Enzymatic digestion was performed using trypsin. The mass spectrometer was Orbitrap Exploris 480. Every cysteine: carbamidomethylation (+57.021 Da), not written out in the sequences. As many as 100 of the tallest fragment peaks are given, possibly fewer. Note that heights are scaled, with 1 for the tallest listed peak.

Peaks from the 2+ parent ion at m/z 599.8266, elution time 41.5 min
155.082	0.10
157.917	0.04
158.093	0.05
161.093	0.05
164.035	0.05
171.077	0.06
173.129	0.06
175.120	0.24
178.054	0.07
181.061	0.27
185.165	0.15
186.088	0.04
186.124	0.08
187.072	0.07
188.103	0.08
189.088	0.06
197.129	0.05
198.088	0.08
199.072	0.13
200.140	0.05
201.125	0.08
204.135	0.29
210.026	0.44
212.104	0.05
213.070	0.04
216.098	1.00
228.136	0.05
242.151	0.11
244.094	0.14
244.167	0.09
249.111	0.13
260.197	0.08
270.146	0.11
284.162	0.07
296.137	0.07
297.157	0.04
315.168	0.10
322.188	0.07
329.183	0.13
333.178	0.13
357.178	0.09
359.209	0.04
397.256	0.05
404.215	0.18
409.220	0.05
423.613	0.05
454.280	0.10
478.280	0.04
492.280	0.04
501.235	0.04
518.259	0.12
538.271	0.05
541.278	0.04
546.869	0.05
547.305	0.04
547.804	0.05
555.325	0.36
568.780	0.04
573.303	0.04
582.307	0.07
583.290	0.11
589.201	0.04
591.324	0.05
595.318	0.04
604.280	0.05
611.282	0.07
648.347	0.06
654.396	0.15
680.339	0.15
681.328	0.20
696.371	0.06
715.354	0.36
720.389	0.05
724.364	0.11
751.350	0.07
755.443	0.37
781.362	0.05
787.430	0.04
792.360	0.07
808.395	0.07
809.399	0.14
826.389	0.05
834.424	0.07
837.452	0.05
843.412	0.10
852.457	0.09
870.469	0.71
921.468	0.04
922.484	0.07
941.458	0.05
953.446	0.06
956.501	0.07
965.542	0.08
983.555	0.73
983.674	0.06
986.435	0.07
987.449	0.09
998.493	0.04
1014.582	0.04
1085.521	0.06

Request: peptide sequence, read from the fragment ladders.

The precursor has m/z 599.8266 and charge 2+, which gives a neutral mass of 1197.639 Da.

Series: y; read from: C-terminus; start: water plus a proton (19.018):
y2 260.197: +241.179 = possibly K + L/I (order not shown)
y3 397.256: +137.059 = H
y4 454.280: +57.024 = G
y5 555.325: +101.045 = T
y6 654.396: +99.071 = V
y7 755.443: +101.047 = T
y8 870.469: +115.026 = D
y9 983.555: +113.086 = L/I
Delta (MH+ - last y): 215.09 = possibly N + T, or Q + S (order not shown)

b ladder (N-terminus first), start = proton (1.007):
b2 216.098: +215.091 = possibly N + T, or Q + S (order not shown)
b3 329.183: +113.085 = L/I

Together the steps give {215.091}LDTVTGH{241.179}, with each open stretch written as its mass. Each L may be isoleucine.

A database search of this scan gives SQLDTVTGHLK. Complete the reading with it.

Gap 215.091 -> SQ (215.091)
Gap 241.179 -> LK (241.179)
Whole peptide: calculated 1197.635 Da, measured 1197.639.

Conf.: confident
Fragment matches: a2 (188.103) | b2-18 (198.088) | b2-17 (199.072) | b2 (216.098) | y2 (260.197) | int. TGH (296.137) | b3 (329.183) | int. QLD (357.178) | y3 (397.256) | int. TGHL (409.220) | y4 (454.280) | y9^2 (492.280) | b10-17^2 (518.259) | y10-18^2 (547.305) | y10-18^2 iso1 (547.804) | y5 (555.325) | y6 (654.396) | y7 (755.443) | y8-18 (852.457) | y8 (870.469) | y9-18 (965.542) | y9 (983.555)